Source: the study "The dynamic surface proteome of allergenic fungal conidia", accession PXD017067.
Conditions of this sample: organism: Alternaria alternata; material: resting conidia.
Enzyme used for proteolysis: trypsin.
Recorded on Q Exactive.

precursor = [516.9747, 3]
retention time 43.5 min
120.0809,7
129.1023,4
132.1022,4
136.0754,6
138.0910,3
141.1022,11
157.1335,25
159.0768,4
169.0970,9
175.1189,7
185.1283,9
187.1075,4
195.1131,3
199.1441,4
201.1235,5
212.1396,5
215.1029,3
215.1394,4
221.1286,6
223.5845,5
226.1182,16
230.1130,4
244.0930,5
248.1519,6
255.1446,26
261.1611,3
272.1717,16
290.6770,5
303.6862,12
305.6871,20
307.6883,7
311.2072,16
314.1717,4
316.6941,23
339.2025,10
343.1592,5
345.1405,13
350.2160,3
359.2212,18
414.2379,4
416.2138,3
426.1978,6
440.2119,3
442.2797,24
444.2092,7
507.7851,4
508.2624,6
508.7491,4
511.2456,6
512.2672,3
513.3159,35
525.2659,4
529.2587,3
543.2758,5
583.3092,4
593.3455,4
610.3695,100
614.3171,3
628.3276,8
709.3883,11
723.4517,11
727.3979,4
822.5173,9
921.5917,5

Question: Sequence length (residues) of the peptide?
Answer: Number of residues: 16.

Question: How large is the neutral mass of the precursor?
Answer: With 1.00728 as the proton mass, (m/z − 1.00728) × 3 = 1547.902 Da.

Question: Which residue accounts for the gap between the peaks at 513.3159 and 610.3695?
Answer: The gap comes to 97.0536. The residue that fits is proline (P), residue mass 97.0528.

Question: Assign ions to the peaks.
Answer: 175.1189 is y1; 272.1717 is y2; 442.2797 is y4; 513.3159 is y5; 610.3695 is y6; 305.6871 is y6 2+; 723.4517 is y7; 822.5173 is y8; 921.5917 is y9; 185.1283 is b2; 414.2379 is b5; 529.2587 is b6; 628.3276 is b7; 727.3979 is b8; 255.1446 is y2-NH3; 593.3455 is y6-NH3; 511.2456 is b6-H2O; 709.3883 is b8-H2O; 157.1335 is a2; 141.1022 is int(PA-CO); 159.0768 is int(TG); 169.0970 is int(PA); 187.1075 is int(DV-CO); 199.1441 is int(VV); 215.1029 is int(DV); 215.1394 is int(LT); 226.1182 is int(PAG); 230.1130 is int(TGA); 244.0930 is int(GAD); 314.1717 is int(DVV); 339.2025 is int(IPAG); 343.1592 is int(GADV); 345.1405 is int(TGAD)

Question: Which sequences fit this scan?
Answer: ALTGADVVVIPAGIPR [99%]

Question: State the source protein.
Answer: Malate dehydrogenase (AA0117_g4160, A0A177DKQ6, Alternaria alternata), residues 67 to 82 (other genes whose proteins hold it: 1).

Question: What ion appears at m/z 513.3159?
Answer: At m/z 513.3159: y5, corresponding to the last 5 residues (AGIPR), charge 1+.